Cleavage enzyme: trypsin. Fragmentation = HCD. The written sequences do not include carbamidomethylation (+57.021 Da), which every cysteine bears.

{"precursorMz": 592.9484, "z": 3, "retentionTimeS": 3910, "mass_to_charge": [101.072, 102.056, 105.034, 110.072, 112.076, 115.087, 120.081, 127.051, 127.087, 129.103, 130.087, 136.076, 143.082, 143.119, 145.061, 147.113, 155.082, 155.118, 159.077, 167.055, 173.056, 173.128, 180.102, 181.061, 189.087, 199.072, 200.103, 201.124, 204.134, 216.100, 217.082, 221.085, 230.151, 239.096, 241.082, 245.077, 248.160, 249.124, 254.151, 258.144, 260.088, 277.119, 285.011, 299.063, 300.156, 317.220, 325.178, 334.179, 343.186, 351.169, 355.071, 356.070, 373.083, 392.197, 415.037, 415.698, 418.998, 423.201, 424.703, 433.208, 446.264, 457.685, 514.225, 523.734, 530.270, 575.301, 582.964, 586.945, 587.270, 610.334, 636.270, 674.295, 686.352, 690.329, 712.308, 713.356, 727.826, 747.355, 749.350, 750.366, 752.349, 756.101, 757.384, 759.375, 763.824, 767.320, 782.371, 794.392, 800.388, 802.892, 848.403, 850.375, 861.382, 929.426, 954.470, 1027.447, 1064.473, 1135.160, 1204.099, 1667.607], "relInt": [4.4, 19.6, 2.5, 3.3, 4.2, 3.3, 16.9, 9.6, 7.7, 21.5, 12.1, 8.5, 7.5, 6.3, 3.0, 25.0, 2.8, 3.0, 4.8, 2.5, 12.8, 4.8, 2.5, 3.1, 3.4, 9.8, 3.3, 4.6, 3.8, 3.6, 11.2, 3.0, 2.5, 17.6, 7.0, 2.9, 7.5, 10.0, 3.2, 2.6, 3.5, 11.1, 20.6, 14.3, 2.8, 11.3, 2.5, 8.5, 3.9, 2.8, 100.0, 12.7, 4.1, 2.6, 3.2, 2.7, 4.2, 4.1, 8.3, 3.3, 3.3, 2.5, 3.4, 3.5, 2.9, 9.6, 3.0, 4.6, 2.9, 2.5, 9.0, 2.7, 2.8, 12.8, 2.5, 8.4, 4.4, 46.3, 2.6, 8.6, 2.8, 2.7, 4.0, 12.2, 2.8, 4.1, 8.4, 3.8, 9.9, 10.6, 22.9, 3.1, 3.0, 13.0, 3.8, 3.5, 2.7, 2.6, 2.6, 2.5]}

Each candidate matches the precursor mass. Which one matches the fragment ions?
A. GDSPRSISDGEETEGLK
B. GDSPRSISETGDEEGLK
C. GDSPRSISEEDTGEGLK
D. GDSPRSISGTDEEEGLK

Choice B (GDSPRSISETGDEEGLK).

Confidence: 0.99
Annotated peaks:
| m/z | ion |
|---|---|
| 747.355 | y7 |
| 147.113 | y1 |
| 848.403 | y8 |
| 129.103 | y1-H2O |
| 102.056 | imm. E |
| 929.426 | b9 |
| 690.329 | y6 |
| 173.056 | b2 |
| 759.375 | y14++ |
| 130.087 | y1-NH3 |
| 317.220 | y3 |
| 802.892 | y15++ |
| 800.388 | b8 |
| 575.301 | y5 |
| 750.366 | y14-H2O++ |
| 782.371 | b8-H2O |
| 713.356 | b7 |
| 424.703 | y8++ |
| 586.945 | parent-H2O+++ |
| 794.392 | y15-NH3++ |
| 523.734 | y10-H2O++ |
| 260.088 | b3 |
| 446.264 | y4 |
| 145.061 | a2 |
| 587.270 | parent-NH3+++ |
| 300.156 | internal EGL |
| 415.698 | y8-H2O++ |
| 1064.473 | y10 |